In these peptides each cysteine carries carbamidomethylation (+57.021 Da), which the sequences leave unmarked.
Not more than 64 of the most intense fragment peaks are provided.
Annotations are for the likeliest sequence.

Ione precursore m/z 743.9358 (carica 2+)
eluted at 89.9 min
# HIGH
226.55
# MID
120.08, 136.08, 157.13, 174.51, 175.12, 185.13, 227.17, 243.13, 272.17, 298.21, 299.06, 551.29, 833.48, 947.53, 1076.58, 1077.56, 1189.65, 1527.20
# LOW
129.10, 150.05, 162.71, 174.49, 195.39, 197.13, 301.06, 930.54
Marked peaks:
175.12,y(1)
272.17,y(2)
833.48,y(7)
947.53,y(8)
1076.58,y(9)
1189.65,y(10)
185.13,b(2)
298.21,b(3)
157.13,a(2)
120.08,Imm-F
Call: ALILENTFLSLPR
Estimated confidence: 50%
Alternative assignments: AIILENTFLSLPR - 50%

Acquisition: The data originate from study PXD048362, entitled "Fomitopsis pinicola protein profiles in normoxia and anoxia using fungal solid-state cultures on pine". Species sampled: Fomitopsis pinicola. Shotgun proteomics compared the brown-rot fungus Fomitopsis pinicola grown in solid-state culture on pine wood under normoxia (air) and anoxia (nitrogen). The aim was to characterise the molecular changes, including wood-degrading enzymes, induced by each atmosphere. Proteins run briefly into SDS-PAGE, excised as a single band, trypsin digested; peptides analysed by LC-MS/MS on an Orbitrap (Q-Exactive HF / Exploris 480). Enzyme: trypsin. The mass spectrometer was Orbitrap Exploris 480.